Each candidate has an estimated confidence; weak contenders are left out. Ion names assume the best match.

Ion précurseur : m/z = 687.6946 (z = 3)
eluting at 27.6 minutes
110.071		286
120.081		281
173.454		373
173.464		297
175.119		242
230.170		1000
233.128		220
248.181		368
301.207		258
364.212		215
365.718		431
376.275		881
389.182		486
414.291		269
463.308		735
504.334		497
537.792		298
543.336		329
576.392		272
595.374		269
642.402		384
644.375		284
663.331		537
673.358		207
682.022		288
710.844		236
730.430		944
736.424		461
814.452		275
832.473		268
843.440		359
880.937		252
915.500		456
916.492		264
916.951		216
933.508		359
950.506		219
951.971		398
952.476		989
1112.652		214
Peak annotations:
376.275 → y1 +K[TMT6plex]
463.308 → y2 +S
576.392 → y3 +L
736.424 → y4 +C[Carbamidomethyl]
880.937 → y13^2
301.207 → b1 +[TMT6plex]-A
414.291 → b2 +L
642.402 → b4 +VE
952.476 → y6-18
682.022 → precursor-17^3
120.081 → imm. F
230.170 → intact tag
Candidate sequences:
  [TMT6plex]-ALVEFTNSPDC[Carbamidomethyl]LSK[TMT6plex], carrying a sodium ion in place of a proton (+21.982 Da) at an undetermined site (90%)
From protein: Exportin-7 (XPO7, Q9UIA9)
Residues: 33-46
Species: Homo sapiens

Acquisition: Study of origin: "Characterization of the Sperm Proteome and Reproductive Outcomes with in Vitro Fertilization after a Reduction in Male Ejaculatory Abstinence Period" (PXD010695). Source species: Homo sapiens. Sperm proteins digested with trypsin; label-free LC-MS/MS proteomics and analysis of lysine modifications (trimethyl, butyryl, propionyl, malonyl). Conditions of this sample: material: sperm from semen; clinical group: normal. The proteins underwent trypsin digestion. The fragmentation method was HCD, and the measurements were made on Orbitrap Fusion.